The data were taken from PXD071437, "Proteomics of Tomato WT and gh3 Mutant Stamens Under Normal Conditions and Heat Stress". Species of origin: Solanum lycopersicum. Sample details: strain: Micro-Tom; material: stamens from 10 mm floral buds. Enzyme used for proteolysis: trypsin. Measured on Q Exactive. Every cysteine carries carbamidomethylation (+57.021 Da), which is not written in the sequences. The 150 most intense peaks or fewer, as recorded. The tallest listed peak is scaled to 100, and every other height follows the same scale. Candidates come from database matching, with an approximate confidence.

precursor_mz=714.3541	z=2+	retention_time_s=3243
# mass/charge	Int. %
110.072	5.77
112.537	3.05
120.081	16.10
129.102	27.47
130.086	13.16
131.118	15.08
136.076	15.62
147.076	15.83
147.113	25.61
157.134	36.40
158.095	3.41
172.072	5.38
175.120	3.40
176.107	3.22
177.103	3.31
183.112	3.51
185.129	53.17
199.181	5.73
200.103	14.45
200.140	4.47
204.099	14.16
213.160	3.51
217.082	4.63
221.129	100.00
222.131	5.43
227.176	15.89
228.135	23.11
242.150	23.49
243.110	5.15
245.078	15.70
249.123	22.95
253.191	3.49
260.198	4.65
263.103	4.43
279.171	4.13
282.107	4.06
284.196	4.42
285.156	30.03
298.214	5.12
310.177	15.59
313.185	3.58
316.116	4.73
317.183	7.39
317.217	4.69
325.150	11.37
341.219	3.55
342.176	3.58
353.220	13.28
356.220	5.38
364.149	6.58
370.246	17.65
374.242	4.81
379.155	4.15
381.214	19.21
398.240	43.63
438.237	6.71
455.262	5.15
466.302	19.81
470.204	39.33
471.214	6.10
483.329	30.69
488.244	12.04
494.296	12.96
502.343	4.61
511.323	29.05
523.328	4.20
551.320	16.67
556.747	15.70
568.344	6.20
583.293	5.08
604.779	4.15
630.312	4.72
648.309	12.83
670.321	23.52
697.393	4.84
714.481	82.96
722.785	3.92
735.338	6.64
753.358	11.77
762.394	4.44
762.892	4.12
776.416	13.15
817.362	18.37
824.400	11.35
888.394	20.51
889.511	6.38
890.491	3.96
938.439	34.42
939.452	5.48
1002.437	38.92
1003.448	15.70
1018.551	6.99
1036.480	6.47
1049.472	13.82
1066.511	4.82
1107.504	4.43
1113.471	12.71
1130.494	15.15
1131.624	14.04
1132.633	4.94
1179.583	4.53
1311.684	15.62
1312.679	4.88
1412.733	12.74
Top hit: LALQNAM(ox)SICYK - high
Modified residues: oxidation on M7; Molecular formula: C61H102N16O19S2; Precursor error: -0.8 ppm; Intensity explained: 33%; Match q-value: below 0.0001; Precursor neutral mass: 1426.694 Da
Peak identities: 147.113 [y1 +K] | 310.177 [y2 +Y] | 470.204 [y3 +C] | 583.293 [y4 +I] | 670.321 [y5 +S] | 817.362 [y6 +M(ox)] | 888.394 [y7 +A] | 1002.437 [y8 +N] | 1130.494 [y9 +Q] | 185.129 [b2 +LA] | 298.214 [b3 +L] | 129.102 [y1-H2O] | 130.086 [y1-NH3] | 753.358 [y6-CH4SO] | 824.400 [y7-CH4SO] | 938.439 [y8-CH4SO] | 1113.471 [y9-NH3] | 556.747 [y9-H2O 2+] | 1179.583 [y10-CH4SO] | 157.134 [a2] | 313.185 [ALQ internal] | 136.076 [immonium Y] | 1003.448 [y8 isotope]